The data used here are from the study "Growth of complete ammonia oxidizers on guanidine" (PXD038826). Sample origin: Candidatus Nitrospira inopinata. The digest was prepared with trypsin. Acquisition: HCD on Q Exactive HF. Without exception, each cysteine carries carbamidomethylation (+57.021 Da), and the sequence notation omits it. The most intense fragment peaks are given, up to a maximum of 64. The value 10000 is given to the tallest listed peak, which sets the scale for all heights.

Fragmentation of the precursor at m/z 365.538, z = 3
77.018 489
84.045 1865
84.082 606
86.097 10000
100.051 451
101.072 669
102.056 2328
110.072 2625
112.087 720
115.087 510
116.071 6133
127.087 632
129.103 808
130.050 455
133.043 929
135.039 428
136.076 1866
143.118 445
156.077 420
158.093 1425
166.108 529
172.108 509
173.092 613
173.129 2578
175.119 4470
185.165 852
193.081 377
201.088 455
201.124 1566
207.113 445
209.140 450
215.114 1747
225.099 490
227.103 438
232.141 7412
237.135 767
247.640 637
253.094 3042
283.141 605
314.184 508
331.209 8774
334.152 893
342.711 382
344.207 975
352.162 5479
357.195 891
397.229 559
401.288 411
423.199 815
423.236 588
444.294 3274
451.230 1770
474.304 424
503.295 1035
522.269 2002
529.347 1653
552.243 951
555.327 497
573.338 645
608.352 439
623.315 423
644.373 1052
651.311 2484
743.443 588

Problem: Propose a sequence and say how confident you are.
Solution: {"VDHVAELVGR": "near certain"}

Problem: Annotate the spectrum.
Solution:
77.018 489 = ?
84.045 1865 = immonium E-H2O
84.082 606 = ?
86.097 10000 = immonium L/I
100.051 451 = ?
101.072 669 = ?
102.056 2328 = immonium E
110.072 2625 = immonium H
112.087 720 = immonium R-NH3
115.087 510 = ?
116.071 6133 = ?
127.087 632 = ?
129.103 808 = ?
130.050 455 = ?
133.043 929 = ?
135.039 428 = ?
136.076 1866 = ?
143.118 445 = ?
156.077 420 = ?
158.093 1425 = y(1)-NH3
166.108 529 = y(3)²⁺
172.108 509 = ?
173.092 613 = internal AE-CO
173.129 2578 = ?
175.119 4470 = y(1)
185.165 852 = ?
193.081 377 = ?
201.088 455 = internal AE
201.124 1566 = ?
207.113 445 = ?
209.140 450 = internal HV-CO
215.114 1747 = y(2)-NH3
225.099 490 = internal DH-CO
227.103 438 = ?
232.141 7412 = y(2)
237.135 767 = internal HV
247.640 637 = ?
253.094 3042 = internal DH
283.141 605 = ?
314.184 508 = y(3)-NH3
331.209 8774 = y(3)
334.152 893 = b(3)-H2O
342.711 382 = ?
344.207 975 = ?
352.162 5479 = b(3)
357.195 891 = ?
397.229 559 = ?
401.288 411 = ?
423.199 815 = internal DHVA
423.236 588 = a(4)
444.294 3274 = y(4)
451.230 1770 = b(4)
474.304 424 = ?
503.295 1035 = ?
522.269 2002 = b(5)
529.347 1653 = ?
552.243 951 = ?
555.327 497 = y(5)-H2O
573.338 645 = y(5)
608.352 439 = ?
623.315 423 = a(6)
644.373 1052 = y(6)
651.311 2484 = b(6)
743.443 588 = y(7)

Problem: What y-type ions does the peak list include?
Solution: y1, y2, y3, y4, y5, y6 and y7.

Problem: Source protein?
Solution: Putative Enoyl-CoA hydratase (NITINOP_0940, A0A0S4KUA8), residues 196 to 205.

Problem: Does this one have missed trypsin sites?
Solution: Count: 0.

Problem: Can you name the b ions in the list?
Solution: b3, b4, b5 and b6.